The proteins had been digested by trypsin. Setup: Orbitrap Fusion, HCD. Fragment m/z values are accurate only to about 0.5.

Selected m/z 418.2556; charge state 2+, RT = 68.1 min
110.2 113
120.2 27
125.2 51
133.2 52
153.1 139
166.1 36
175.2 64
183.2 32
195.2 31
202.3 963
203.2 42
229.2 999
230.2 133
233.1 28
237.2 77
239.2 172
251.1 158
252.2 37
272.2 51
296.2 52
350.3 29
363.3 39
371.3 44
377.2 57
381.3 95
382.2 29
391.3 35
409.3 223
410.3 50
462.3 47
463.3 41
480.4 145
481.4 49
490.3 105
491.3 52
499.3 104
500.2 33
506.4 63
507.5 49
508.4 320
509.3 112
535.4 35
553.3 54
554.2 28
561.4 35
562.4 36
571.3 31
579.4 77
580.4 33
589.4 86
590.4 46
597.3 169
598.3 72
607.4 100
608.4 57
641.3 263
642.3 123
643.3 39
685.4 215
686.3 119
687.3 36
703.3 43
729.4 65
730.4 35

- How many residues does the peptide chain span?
  Its length is 8 residues.

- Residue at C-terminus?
  Leucine or isoleucine, written L/I.

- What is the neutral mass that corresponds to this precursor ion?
  Neutral mass = 2 × (m/z − 1.00728) = 834.497 Da.

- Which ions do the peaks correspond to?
  y2 at 229.2; y6 at 597.3; b2 at 239.2; b3 at 296.2; b5 at 508.4; b6 at 607.4; b4-18 at 391.3; b5-18 at 490.3; b6-18 at 589.4; a4 at 381.3; a5 at 480.4; b5 13C at 509.3; y6 13C at 598.3

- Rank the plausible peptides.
  HTGLVVPL
How sure: secure
Next best: none

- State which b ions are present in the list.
  b2, b3, b5 and b6.

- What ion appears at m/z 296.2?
  m/z 296.2, ion b3, the first 3 residues (HTG), charge 1+.

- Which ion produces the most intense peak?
  That peak, m/z 229.2, is y2: the last 2 residues (PL), charge 1+.

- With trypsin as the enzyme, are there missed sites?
  No site was missed.